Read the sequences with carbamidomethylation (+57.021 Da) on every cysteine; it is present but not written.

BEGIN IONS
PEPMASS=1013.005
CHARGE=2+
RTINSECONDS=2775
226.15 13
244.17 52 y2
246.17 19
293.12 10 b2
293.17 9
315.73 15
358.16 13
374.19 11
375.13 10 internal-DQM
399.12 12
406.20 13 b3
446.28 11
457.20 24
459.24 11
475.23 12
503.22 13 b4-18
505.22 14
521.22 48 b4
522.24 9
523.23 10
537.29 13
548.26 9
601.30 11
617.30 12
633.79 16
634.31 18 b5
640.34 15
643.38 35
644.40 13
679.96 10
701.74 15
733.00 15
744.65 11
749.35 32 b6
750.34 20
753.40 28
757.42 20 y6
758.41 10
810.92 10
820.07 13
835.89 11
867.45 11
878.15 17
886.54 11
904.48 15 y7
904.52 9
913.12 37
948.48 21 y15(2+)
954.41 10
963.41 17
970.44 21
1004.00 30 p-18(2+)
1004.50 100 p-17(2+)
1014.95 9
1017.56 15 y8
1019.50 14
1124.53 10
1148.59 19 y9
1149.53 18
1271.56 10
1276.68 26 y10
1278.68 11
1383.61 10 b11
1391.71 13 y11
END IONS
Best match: EYLDIDQMIFDRELPK
Match confidence: 99%
Also possible: none
Elemental formula: C91H141N21O29S | Measured neutral mass: 2023.995 Da

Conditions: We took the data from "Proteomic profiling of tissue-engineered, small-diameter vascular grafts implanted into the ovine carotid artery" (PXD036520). organism=Ovis aries. Protease: trypsin. Acquisition instrument: timsTOF Pro.